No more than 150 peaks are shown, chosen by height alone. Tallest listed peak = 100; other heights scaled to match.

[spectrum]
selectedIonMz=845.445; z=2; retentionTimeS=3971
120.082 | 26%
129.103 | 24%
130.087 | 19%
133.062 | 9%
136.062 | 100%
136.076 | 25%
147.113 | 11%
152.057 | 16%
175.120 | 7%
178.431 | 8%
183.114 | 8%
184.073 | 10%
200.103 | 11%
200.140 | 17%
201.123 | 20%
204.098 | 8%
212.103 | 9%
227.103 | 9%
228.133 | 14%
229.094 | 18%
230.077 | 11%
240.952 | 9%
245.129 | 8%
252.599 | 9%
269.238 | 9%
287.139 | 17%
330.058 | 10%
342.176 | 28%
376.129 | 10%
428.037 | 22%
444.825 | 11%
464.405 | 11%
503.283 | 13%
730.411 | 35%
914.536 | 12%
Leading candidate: NDQTAVFALGGLGEIGK (strong)
Matched intensity: 28%; Cleavages seen: 5 of 16; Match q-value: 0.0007; Precursor neutral mass: 1688.875 Da; Order taken from the database: N1-D2, Q3-F7, A8-L9, G10-L12, G13-G16
Peaks accounted for: 120.082 [imm F]; 129.103 [y1-H2O]; 130.087 [y1-NH3]; 147.113 [y1]; 228.133 [int. LGG]; 230.077 [b2]; 503.283 [y5]; 730.411 [y8]; 914.536 [y10]

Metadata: Conditions of this sample: organism: Bacillus sp. Enzyme: trypsin.